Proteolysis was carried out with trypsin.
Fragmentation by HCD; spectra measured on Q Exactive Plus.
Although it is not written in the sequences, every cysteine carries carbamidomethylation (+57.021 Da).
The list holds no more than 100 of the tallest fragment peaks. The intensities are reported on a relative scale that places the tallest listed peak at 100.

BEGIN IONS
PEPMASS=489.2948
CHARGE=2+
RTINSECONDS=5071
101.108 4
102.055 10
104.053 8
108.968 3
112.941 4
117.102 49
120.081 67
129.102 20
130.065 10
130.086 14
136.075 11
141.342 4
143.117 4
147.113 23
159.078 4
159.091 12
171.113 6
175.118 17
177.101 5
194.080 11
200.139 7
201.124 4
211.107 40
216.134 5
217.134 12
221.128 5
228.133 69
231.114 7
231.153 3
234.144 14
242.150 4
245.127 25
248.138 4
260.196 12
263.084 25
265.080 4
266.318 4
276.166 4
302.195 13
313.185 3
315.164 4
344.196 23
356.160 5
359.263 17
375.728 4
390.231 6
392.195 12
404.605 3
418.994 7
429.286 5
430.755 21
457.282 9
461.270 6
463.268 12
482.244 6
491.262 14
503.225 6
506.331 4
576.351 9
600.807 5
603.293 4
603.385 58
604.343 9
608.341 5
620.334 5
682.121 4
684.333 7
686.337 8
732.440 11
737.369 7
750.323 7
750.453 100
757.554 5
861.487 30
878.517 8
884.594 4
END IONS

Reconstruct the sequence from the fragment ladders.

From precursor m/z 489.2948 and charge 2+, the neutral mass comes to 976.575 Da.

y ions read from the C-terminal end; the starting point is water plus a proton (19.018):
y1 147.113: +128.095 = K
y2 260.196: +113.083 = L/I
y3 359.263: +99.067 = V
y4 506.331: +147.068 = F
y5 603.385: +97.054 = P
y6 750.453: +147.068 = F
y7 878.517: +128.064 = Q
Delta mass, final y ion to intact peptide (MH+): 99.07 = V

The matching sequence is VQFPFVLK, which has a calculated mass of 976.575 Da. These steps cannot tell L from I.

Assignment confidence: 0.99
Fragment annotation:
m/z 147.113: y1
m/z 260.196: y2
m/z 359.263: y3
m/z 506.331: y4
m/z 603.385: y5
m/z 302.195: y5^2
m/z 750.453: y6
m/z 375.728: y6^2
m/z 878.517: y7
m/z 228.133: b2
m/z 129.102: y1-H2O
m/z 130.086: y1-NH3
m/z 861.487: y7-NH3
m/z 211.107: b2-NH3
m/z 200.139: a2
m/z 217.134: FP-CO internal
m/z 245.127: FP internal
m/z 344.196: PFV internal
m/z 392.195: FPF internal
m/z 457.282: PFVL internal
m/z 491.262: FPFV internal
m/z 101.108: imm(K)
m/z 120.081: imm(F)